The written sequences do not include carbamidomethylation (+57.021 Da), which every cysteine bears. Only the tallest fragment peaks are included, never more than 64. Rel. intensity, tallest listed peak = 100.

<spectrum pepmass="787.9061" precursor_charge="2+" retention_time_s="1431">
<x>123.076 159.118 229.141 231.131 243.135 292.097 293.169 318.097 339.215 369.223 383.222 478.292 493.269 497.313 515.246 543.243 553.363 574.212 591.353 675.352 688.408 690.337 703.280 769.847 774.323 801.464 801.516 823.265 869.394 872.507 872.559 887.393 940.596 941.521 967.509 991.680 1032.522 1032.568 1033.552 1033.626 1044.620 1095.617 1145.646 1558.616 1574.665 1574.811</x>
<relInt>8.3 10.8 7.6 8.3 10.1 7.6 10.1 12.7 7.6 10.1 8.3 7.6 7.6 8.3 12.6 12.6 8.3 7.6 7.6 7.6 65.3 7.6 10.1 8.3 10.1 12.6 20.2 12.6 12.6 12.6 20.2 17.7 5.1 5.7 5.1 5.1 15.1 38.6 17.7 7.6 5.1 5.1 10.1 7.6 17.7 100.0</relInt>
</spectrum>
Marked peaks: 515.246 a5 | 543.243 b5 | 591.353 y5 | 688.408 y6 | 703.280 b6 | 774.323 b7 | 869.394 b8-H2O | 887.393 b8 | 1032.568 y9 | 1145.646 y10 | 1574.811 p
Suggested sequence: EANDLCALPVAVFR
Est. probability: 0.90
Could also be: none
Modified residues: only the fixed ones
Formula: C69H111N19O21S
Mass error: +3.4 ppm
Intensity explained: 47%
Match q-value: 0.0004
Precursor neutral mass: 1573.798 Da

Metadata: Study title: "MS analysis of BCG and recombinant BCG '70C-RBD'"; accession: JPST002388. Peptides were produced with trypsin as the protease. The instrument in this experiment was TripleTOF 5600.